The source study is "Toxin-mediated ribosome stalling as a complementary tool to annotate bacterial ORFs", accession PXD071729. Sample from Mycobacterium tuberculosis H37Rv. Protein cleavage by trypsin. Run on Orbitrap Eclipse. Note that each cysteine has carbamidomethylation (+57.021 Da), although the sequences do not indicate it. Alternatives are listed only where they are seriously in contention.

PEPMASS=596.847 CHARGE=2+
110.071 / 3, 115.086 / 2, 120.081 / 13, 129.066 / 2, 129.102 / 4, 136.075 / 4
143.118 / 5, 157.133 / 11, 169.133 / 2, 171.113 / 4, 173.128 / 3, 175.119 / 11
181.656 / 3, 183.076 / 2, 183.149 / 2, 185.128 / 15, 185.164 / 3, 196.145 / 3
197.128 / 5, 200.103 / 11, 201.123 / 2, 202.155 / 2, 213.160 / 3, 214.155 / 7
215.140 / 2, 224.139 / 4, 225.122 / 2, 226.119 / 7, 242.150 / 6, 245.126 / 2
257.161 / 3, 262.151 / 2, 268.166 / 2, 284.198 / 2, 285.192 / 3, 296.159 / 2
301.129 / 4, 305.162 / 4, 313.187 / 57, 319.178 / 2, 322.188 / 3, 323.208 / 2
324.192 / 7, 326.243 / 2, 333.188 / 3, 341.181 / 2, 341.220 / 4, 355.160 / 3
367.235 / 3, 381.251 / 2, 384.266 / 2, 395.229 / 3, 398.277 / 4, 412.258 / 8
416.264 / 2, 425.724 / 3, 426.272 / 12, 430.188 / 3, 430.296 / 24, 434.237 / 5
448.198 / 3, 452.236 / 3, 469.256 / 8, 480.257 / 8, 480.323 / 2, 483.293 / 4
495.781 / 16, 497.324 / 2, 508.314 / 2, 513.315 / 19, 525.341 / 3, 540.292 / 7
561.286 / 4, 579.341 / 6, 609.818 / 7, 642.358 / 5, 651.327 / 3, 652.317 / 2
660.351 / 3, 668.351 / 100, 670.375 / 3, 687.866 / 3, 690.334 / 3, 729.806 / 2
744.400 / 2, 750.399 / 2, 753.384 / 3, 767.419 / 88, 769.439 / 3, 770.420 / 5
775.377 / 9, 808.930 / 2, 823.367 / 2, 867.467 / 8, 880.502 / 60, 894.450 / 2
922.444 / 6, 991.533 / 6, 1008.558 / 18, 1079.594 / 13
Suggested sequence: IAQLVAGAFFR, 0.99
Modified residues: none; Elemental formula: C57H89N15O13; Calculated mass: 1191.6764 Da; Intensity explained: 66%; Bond coverage: 9 of 10; Protein match: Uncharacterized protein Rv2581c (Rv2581c, P9WMW3); Residues: 98-108; Species: Mycobacterium tuberculosis; Observed mass: 1191.679 Da
Fragment ions: 175.12 (y1+) | 322.19 (y2+) | 469.26 (y3+) | 540.29 (y4+) | 668.35 (y6+) | 767.42 (y7+) | 880.50 (y8+) | 1008.56 (y9+) | 1079.59 (y10+) | 185.13 (b2+) | 313.19 (b3+) | 426.27 (b4+) | 525.34 (b5+) | 305.16 (y2-NH3+) | 651.33 (y6-NH3+) | 750.40 (y7-NH3+) | 991.53 (y9-NH3+) | 296.16 (b3-NH3+) | 508.31 (b5-NH3+) | 157.13 (a2+) | 285.19 (a3+) | 398.28 (a4+) | 129.07 (internal-AG) | 143.12 (internal-VA-CO) | 171.11 (internal-VA) | 185.16 (internal-LV-CO) | 200.10 (internal-AQ) | 213.16 (internal-LV) | 214.16 (internal-QL-CO) | 242.15 (internal-QL) | 284.20 (internal-LVA) | 341.22 (internal-QLV) | 412.26 (internal-AQLV) | 120.08 (imm. F)